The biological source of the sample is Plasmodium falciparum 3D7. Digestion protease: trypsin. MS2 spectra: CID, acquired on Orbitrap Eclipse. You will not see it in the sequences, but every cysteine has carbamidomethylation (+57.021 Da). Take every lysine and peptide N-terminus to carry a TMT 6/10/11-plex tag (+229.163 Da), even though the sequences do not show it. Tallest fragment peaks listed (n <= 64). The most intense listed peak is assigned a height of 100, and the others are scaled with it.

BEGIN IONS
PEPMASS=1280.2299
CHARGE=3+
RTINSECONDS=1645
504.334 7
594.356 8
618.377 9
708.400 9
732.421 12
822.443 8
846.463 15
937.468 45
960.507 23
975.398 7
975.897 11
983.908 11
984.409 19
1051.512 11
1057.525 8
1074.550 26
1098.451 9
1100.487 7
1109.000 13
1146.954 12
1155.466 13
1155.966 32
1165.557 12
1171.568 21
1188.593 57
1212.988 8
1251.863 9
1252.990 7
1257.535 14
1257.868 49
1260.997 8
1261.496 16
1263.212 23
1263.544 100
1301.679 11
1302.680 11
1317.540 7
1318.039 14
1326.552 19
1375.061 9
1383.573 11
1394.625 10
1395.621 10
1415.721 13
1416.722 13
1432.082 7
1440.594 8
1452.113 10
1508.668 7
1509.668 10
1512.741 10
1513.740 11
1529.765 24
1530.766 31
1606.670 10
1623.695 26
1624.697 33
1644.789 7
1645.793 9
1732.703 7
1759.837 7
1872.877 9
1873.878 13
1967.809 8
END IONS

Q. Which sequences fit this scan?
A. INHNNDNNDNNDNNDNNDNNINNNNNNQK (99%)

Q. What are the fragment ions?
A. 504.334 y2 | 594.356 b3 | 618.377 y3 | 708.400 b4 | 732.421 y4 | 822.443 b5 | 846.463 y5 | 937.468 b6 | 960.507 y6 | 975.398 b15-NH3 2+ | 975.897 b15-NH3 2+ M+1 | 983.908 b15 2+ | 984.409 b15 2+ M+1 | 1051.512 b7 | 1057.525 y7-NH3 | 1074.550 y7 | 1146.954 b18-NH3 2+ | 1155.466 b18 2+ | 1155.966 b18 2+ M+1 | 1165.557 b8 | 1171.568 y8-NH3 | 1188.593 y8 | 1260.997 b20-NH3 2+ | 1261.496 b20-NH3 2+ M+1 | 1301.679 y9 | 1302.680 y9 M+1 | 1317.540 b21-NH3 2+ | 1318.039 b21-NH3 2+ M+1 | 1394.625 b10 | 1395.621 b10 M+1 | 1415.721 y10 | 1416.722 y10 M+1 | 1508.668 b11 | 1509.668 b11 M+1 | 1512.741 y11-NH3 | 1513.740 y11-NH3 M+1 | 1529.765 y11 | 1530.766 y11 M+1 | 1606.670 b12-NH3 | 1623.695 b12 | 1624.697 b12 M+1 | 1644.789 y12 | 1645.793 y12 M+1 | 1872.877 y14 | 1873.878 y14 M+1

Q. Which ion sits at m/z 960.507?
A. m/z 960.507: y6, the last 6 residues (NNNNQK), charge 1+.

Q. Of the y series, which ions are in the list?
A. y2, y3, y4, y5, y6, y7, y8, y9, y10, y11, y12 and y14.

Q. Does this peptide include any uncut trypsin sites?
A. No.